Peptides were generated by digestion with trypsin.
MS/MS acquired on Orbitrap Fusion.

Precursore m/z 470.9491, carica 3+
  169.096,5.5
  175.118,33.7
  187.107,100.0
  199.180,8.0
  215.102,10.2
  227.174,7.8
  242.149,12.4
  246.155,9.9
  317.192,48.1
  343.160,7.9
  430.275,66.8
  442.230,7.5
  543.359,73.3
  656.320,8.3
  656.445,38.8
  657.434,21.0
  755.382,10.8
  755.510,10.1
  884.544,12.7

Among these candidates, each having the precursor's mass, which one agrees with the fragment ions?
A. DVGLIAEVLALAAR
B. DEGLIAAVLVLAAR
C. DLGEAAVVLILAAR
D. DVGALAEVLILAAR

D, which is DVGALAEVLILAAR. The counts of b and y ions that match are 5 for A, 4 for B, 9 for C and 12 for D.

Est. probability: 0.99
Peak labels: y1 at 175.118, a2 at 187.107, int LI-CO at 199.180, b2 at 215.102, int LI at 227.174, int GAL at 242.149, y2 at 246.155, y3 at 317.192, b4 at 343.160, y4 at 430.275, y5 at 543.359, b7 at 656.320, y6 at 656.445, b8 at 755.382, y7 at 755.510, y8 at 884.544